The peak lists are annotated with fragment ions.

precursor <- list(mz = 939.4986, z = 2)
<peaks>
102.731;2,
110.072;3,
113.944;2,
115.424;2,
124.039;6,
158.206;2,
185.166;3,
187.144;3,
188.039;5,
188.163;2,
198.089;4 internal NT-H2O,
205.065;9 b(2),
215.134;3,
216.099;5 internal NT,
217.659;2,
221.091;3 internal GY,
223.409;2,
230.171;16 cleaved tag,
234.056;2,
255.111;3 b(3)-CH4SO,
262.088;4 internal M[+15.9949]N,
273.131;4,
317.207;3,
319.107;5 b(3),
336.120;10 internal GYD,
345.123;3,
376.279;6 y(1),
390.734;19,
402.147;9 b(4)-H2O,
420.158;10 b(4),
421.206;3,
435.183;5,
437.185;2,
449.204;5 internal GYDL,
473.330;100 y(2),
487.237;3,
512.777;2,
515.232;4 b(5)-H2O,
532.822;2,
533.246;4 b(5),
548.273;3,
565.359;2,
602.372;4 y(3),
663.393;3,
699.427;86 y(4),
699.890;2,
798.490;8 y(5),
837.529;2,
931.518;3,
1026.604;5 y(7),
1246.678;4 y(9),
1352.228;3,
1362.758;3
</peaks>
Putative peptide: GM[+15.9949]NTLVGYDLVPEPK[+229.1629] (almost certain)
PTMs: oxidation on M2 and a TMT 6/10/11-plex tag on K15 | Elemental formula: C81[13C]4H137N18[15N]O26S | Theoretical neutral mass: 1876.9807 Da | Mass error: +1.0 ppm | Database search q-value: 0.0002 | Source protein: Cytochrome c oxidase subunit 5A, mitochondrial (Cox5a, P12787) | Protein's organism: Mus musculus | Stretches of unproven order: G1-M2, G7-Y8, D9-L10

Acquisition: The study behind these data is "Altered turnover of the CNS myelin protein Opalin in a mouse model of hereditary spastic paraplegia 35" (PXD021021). The sample was sourced from Mus musculus. Sample conditions: material: brain myelin; mixed conditions: wild type and FA2H knockout at 6, 13 and 17 months. Protease for the digest: trypsin. MS/MS acquired on LTQ Orbitrap Velos. Multiply charged fragments may be listed at their singly charged m/z, since the data were charge-deconvoluted.